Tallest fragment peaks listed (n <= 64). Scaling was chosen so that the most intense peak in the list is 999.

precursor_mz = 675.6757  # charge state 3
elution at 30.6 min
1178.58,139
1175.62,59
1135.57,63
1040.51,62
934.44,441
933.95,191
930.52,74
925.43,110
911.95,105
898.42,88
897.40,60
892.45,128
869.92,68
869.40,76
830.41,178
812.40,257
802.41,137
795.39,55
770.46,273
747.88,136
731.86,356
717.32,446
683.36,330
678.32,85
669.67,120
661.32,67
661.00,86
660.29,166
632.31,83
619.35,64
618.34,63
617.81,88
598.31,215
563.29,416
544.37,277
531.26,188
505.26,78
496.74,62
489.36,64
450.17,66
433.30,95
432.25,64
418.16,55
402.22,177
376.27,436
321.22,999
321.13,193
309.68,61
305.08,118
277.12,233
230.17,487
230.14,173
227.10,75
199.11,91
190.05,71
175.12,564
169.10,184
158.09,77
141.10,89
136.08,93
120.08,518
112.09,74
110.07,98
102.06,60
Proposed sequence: none found
Measured neutral mass: 2024.005 Da

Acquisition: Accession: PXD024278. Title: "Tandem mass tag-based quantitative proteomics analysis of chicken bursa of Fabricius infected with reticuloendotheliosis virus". Sample from Gallus gallus. Recorded for this sample: strain: specific-pathogen-free chicken; material: bursa of Fabricius; fraction: 5. Enzyme used for proteolysis: trypsin. Recorded with HCD fragmentation (instrument: Q Exactive Plus).